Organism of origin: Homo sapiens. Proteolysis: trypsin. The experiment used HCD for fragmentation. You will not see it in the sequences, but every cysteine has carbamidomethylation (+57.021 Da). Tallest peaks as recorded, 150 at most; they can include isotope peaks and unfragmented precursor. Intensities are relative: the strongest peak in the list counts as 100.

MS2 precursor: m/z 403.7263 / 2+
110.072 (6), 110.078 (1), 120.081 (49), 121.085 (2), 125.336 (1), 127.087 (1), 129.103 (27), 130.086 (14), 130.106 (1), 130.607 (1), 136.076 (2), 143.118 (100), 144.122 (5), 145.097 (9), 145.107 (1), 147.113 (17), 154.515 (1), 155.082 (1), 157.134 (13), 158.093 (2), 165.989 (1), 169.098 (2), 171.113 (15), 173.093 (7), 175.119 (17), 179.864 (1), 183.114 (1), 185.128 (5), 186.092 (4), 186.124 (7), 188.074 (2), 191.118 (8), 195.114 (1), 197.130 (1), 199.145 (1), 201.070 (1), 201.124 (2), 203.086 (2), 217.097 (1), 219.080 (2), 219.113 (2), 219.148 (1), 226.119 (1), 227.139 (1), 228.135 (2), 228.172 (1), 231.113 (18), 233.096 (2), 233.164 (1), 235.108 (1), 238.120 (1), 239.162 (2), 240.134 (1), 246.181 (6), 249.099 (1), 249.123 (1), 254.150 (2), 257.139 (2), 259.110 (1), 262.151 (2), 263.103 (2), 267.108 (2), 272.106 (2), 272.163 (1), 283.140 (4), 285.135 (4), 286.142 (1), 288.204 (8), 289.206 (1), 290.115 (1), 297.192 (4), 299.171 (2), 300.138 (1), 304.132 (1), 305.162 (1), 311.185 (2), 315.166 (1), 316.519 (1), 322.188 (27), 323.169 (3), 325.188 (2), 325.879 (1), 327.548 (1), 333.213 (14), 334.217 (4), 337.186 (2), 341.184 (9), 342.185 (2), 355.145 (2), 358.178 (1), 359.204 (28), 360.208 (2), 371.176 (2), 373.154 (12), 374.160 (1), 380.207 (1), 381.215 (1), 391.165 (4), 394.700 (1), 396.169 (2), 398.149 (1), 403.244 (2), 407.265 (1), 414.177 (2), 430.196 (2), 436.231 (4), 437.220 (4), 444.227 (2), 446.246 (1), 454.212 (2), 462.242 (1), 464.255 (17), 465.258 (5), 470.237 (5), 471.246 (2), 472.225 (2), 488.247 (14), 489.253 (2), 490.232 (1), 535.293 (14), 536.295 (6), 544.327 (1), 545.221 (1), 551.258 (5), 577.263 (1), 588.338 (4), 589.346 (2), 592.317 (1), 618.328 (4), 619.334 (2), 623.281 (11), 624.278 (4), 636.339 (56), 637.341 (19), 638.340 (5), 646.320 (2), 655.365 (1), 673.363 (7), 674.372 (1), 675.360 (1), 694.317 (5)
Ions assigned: a(2) 143.118, y(6) 636.339, y(1)-H2O 129.103, y(6) isotope 637.341, y(1) 147.113, y(4) 464.255, b(2) 171.113, y(5) 535.293, y(1)-NH3 130.086, y(3) 333.213, y(2) 246.181, y(5) isotope 536.295, a(2) isotope 144.122, y(4) isotope 465.258, y(6) 2nd isotope 638.340, int TAMS 391.165, y(6)-H2O 618.328, y(3) isotope 334.217, int AMS-H2O 272.106, b(3)-H2O 254.150, y(6)-H2O isotope 619.334, b(4)-H2O 325.188, int AMS 290.115, b(3) 272.163, int TAM 304.132, y(4)-H2O 446.246, y(2)-H2O 228.172, y(1)-H2O isotope 130.106
Peptide matches: {"GITAMSVK": "confident"}
Molecular formula: C34H63N9O11S; Precursor mass error: +1.6 ppm; Explained intensity: 45%; Protein match: Meiotic nuclear division protein 1 homolog (MND1, Q9BWT6); Residues: 41-48; Observed mass: 805.438 Da; Order taken from the database: G1-I2